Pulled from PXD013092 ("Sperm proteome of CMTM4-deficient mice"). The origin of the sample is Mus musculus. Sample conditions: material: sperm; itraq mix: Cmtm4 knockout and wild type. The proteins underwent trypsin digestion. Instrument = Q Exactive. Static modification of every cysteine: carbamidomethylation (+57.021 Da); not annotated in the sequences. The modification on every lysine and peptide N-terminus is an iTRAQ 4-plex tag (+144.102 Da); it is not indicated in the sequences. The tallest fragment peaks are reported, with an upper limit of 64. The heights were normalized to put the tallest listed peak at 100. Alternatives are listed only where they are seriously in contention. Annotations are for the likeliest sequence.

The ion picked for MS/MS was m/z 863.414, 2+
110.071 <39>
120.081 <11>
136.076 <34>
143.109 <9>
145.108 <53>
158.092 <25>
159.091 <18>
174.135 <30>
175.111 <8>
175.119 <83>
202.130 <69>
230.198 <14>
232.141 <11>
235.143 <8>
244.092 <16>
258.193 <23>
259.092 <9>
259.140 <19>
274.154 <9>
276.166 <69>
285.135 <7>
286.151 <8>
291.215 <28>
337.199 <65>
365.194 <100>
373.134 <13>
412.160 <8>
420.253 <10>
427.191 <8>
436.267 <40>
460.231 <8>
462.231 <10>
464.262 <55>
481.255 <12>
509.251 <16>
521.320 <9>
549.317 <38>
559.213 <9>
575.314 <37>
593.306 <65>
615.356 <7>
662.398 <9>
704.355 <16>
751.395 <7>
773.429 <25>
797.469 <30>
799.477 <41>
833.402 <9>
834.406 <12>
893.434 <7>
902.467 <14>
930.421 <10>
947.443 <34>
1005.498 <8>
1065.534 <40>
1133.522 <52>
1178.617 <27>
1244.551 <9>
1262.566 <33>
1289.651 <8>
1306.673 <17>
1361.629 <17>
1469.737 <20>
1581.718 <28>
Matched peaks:
y1 +R: 175.119
y2 +T: 276.166
y4 +GE: 462.231
y5 +I: 575.314
y6 +E: 704.355
y7 +E: 833.402
y8 +N: 947.443
y9 +W: 1133.522
y10 +E: 1262.566
y11 +V: 1361.629
b1 +G: 202.130
b2 +Y: 365.194
b3 +V: 464.262
b4 +E: 593.306
b6 +WN: 893.434
y1-NH3: 158.092
y2-NH3: 259.140
y8-NH3: 930.421
y10-H2O: 1244.551
a1: 174.135
a2: 337.199
a3: 436.267
internal-NE: 244.092
internal-EE: 259.092
internal-NEE: 373.134
internal-EWNE: 559.213
imm Y: 136.076
imm W: 159.091
intact tag: 145.108
Proposed peptide: GYVEWNEEIGETR
Confidence in the match: firm, 99%
Also possible: none close
Modified residues: only the fixed ones | Chemical formula: C73[13C]3H112N19[15N]O26 | Theoretical neutral mass: 1724.8128 Da | Intensity explained: 63% | Bonds covered: 11 of 12 | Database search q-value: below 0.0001 | Source protein: Arrestin domain-containing protein 5 (Arrdc5, Q497K5) | Residues: 48-60 | Taxon: Mus musculus | Residues the ladder does not order: G10-E11